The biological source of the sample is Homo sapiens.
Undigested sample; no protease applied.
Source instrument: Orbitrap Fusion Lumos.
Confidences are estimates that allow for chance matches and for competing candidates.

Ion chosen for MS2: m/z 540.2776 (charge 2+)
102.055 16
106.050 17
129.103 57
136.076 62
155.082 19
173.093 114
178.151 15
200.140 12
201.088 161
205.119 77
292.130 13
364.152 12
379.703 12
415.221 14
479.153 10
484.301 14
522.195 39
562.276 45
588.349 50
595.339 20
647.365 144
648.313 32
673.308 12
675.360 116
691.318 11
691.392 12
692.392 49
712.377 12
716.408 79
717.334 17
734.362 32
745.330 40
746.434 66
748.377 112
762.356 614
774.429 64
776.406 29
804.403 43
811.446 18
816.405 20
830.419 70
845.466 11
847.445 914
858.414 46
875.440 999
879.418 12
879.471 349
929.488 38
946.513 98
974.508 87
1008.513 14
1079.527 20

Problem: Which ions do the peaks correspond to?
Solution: 106.050 [y1], 205.119 [y2], 588.349 [y5], 716.408 [y6], 879.471 [y7], 1008.513 [y8], 201.088 [b2], 364.152 [b3], 648.313 [b5], 762.356 [b6], 875.440 [b7], 974.508 [b8], 415.221 [y4-NH3], 745.330 [b6-NH3], 858.414 [b7-NH3], 173.093 [a2], 734.362 [a6], 847.445 [a7], 946.513 [a8], 292.130 [internal YQ], 562.276 [internal YQRN], 102.055 [imm. E], 136.076 [imm. Y]

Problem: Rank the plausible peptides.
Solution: AEYQRNIVS, 0.99

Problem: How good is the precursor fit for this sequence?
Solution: The calculated m/z is 540.2776, so the error is -0.1 ppm.